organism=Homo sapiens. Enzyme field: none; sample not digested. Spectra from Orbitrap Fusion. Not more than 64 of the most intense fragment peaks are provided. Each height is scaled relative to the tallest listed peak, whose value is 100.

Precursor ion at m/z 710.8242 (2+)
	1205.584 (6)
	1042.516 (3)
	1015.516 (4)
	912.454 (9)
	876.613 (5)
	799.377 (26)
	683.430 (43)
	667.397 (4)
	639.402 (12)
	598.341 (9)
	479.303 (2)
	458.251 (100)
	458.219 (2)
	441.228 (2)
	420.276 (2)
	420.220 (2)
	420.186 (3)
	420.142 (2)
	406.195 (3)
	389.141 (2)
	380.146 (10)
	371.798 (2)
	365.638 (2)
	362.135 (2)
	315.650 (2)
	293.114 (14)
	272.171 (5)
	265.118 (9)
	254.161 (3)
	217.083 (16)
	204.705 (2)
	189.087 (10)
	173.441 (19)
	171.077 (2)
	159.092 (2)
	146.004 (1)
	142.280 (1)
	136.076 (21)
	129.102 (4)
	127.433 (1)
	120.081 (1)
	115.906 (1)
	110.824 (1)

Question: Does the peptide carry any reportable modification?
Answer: No reportable modification.

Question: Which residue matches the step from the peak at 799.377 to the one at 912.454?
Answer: The peaks are 113.077 apart, matching leucine or isoleucine (L/I) with residue mass 113.084.

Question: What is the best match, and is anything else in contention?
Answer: SEYELPEDPRW
Chance of being right: 99%

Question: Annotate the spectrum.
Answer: imm(Y) at 136.08 | imm(W) at 159.09 | a2 at 189.09 | b2 at 217.08 | internal PR at 254.16 | internal EY-CO at 265.12 | internal EY at 293.11 | b3-H2O at 362.14 | b3 at 380.15 | y3-NH3 at 441.23 | y3 at 458.25 | y6 at 799.38 | y7 at 912.45